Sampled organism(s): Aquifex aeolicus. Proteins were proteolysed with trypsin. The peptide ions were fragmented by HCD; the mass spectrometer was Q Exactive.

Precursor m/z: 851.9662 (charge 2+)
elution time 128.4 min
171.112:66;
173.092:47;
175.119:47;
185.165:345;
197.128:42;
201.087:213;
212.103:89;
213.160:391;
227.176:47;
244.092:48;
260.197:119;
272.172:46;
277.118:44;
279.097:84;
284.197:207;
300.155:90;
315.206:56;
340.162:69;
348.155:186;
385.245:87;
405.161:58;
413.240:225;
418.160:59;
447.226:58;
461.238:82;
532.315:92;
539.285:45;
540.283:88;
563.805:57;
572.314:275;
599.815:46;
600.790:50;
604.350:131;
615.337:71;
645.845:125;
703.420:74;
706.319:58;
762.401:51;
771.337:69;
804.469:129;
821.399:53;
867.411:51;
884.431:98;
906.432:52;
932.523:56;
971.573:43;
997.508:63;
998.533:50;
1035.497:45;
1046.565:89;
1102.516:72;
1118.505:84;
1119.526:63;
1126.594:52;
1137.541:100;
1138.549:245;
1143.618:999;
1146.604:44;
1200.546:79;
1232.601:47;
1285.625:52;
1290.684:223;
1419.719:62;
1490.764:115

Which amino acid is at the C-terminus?
K = lysine.

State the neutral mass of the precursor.
It comes to 1701.918 Da, via (m/z − 1.00728) × 2.

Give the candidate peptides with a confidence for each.
LVAEFPNQTVC(cam)AIIK
Estimated confidence: 99%

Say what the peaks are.
171.112: int VA
173.092: int AE-CO
185.165: a2
201.087: int AE
212.103: int PN
213.160: b2
227.176: int II
260.197: y2
277.118: int EF
284.197: b3
300.155: int VAE
340.162: int PNQ
348.155: int AEF
385.245: a4
413.240: b4
447.226: int VAEF
563.805: y10-NH3++
572.314: y10++
604.350: y5
645.845: y11++
703.420: y6
804.469: y7
932.523: y8
1046.565: y9
1126.594: y10-NH3
1143.618: y10
1290.684: y11
1419.719: y12
1490.764: y13